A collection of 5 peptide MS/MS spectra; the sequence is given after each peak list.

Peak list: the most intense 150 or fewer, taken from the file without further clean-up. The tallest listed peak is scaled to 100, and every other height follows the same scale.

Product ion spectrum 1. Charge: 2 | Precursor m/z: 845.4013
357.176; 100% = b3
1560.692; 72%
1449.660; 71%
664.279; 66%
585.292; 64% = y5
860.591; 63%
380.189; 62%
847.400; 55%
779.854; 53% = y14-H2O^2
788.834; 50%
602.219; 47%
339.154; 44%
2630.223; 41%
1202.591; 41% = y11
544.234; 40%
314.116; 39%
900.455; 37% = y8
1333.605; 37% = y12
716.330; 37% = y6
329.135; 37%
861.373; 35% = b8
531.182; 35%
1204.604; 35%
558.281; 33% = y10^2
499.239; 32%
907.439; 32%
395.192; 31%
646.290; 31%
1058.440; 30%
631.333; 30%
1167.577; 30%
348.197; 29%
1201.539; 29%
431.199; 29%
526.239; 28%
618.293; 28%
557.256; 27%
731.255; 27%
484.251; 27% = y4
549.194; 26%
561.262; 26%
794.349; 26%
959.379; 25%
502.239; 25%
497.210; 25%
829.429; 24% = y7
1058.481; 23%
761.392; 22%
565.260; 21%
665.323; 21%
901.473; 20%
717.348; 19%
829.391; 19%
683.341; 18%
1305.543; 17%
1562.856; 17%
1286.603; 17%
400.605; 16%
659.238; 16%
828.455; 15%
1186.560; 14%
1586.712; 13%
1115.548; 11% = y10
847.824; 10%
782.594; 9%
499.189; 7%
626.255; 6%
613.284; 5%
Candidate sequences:
1. LQDMSSQALMTHEAK (99%)
Modified residues: none

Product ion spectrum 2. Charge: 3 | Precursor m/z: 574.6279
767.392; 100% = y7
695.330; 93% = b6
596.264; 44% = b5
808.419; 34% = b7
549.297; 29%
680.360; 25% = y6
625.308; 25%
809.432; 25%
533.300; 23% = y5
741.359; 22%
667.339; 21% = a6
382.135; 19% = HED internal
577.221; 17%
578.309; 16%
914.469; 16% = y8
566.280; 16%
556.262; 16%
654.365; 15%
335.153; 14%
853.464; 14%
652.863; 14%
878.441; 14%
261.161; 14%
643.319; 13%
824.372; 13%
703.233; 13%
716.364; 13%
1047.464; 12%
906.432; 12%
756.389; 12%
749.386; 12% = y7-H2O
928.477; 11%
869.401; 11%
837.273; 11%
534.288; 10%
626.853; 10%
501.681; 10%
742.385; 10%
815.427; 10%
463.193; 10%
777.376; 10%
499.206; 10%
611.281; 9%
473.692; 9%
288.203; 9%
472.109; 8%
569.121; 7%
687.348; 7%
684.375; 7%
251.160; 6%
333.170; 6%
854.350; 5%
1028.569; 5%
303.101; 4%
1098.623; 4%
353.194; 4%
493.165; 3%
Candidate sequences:
1. TIHEDVLFSFLDASK (90%)
Modified residues: none

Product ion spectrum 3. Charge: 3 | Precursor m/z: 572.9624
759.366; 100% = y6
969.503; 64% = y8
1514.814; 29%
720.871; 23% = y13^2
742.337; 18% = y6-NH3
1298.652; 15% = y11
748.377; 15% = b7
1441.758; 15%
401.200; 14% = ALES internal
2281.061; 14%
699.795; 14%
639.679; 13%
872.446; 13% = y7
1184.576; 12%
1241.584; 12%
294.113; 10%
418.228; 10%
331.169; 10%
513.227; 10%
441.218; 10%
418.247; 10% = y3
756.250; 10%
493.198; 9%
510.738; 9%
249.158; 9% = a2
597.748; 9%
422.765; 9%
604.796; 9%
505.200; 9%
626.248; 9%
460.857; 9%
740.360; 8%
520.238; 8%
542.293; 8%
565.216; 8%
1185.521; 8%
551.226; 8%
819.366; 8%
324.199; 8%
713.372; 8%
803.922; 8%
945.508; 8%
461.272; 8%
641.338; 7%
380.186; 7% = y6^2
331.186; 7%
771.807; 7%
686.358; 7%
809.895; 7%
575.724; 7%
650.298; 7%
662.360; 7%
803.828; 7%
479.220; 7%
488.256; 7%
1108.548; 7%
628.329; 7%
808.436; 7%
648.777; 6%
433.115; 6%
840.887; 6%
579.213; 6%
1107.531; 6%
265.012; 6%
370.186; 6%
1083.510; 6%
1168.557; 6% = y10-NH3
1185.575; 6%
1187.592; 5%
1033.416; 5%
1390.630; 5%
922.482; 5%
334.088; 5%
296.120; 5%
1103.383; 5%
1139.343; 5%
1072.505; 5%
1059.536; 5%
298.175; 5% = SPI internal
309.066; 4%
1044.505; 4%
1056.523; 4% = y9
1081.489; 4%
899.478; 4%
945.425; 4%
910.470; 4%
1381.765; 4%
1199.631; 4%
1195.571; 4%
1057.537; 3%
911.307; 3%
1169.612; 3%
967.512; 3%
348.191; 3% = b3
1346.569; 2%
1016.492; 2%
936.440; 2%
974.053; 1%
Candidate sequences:
1. YLAALESPIPEDKDR (99%)
Modified residues: none

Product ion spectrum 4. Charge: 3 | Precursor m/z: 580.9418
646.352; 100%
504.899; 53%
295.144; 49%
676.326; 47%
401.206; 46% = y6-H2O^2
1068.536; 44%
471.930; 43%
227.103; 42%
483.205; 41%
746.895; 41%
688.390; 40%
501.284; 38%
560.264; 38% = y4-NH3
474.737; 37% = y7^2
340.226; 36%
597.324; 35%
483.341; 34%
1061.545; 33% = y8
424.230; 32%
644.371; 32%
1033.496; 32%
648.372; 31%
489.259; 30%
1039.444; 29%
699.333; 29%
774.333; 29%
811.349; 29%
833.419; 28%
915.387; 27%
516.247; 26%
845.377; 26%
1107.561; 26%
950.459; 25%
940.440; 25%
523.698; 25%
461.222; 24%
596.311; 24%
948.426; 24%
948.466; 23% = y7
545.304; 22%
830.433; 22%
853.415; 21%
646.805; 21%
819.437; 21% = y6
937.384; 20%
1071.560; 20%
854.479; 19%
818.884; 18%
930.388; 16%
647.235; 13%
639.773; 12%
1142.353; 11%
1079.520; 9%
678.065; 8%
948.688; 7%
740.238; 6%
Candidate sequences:
1. NLYC[Carbamidomethyl]ELEELQHHR (90%)
Modified residues: carbamidomethylation on C4

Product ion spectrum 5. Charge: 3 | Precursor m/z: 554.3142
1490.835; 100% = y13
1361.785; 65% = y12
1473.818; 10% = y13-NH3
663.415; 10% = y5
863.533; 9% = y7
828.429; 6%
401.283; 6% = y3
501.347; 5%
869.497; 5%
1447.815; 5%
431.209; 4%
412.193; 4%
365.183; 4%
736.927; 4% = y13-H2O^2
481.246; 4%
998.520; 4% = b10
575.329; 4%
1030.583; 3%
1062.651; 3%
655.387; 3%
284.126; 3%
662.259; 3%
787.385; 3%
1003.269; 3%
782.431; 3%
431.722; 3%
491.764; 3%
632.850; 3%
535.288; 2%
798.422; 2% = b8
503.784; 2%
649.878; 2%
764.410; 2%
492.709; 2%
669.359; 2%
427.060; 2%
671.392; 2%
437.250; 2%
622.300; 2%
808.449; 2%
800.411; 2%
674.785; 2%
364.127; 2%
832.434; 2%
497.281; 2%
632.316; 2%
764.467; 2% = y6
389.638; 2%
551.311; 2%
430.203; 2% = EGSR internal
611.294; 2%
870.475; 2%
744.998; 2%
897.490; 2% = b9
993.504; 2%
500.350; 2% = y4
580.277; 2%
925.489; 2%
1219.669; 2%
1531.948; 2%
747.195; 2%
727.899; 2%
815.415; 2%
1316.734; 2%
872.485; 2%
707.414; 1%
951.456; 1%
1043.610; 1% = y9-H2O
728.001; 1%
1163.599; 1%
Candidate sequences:
1. GLEGSRPTVTYVLLR (99%)
Modified residues: none

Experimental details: Species: Mus musculus. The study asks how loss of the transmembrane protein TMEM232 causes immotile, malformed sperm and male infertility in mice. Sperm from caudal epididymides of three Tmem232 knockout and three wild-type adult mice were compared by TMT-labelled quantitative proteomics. The peptides come from proteins digested with trypsin. MS used: timsTOF Pro. Charge deconvolution was applied to those fragments whose charge was readable.